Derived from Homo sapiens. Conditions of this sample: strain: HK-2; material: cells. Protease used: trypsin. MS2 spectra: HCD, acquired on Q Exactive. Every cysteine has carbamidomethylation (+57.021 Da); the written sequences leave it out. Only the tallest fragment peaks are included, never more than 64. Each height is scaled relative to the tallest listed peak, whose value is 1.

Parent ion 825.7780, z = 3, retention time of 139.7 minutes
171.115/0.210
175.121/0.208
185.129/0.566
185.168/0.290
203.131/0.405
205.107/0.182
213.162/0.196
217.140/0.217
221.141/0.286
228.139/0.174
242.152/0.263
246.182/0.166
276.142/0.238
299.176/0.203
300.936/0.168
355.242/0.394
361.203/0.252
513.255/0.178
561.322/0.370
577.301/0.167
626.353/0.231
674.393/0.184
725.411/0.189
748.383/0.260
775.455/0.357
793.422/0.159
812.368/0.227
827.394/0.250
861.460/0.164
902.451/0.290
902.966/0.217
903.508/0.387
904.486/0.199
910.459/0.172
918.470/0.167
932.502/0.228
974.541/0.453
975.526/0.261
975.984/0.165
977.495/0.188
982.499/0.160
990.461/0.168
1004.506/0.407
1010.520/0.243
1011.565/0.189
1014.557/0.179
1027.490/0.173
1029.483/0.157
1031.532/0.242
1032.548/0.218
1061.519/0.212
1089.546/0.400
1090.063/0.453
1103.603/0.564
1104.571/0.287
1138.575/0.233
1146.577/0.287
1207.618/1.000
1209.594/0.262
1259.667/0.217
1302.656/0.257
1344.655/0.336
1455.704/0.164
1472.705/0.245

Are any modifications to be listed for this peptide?
None.

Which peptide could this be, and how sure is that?
VLDGAVAVFDASAGVEAQTLTVWR
Confidence: secure, 99%
Alternative assignments: -

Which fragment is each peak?
m/z 175.121: y1
m/z 361.203: y2
m/z 561.322: y4
m/z 674.393: y5
m/z 775.455: y6
m/z 903.508: y7
m/z 974.541: y8
m/z 1103.603: y9
m/z 1259.667: y11
m/z 1010.520: y19^2
m/z 213.162: b2
m/z 626.353: b7
m/z 725.411: b8
m/z 185.168: a2
m/z 242.152: internal AVA

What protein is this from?
Ribosome-releasing factor 2, mitochondrial (GFM2, Q969S9), residues 158 to 181.

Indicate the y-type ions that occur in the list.
y1, y2, y4, y5, y6, y7, y8, y9, y11 and y19.

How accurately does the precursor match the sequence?
The m/z should be 825.7675 in theory, so the error is +12.8 ppm.

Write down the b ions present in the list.
b2, b7 and b8.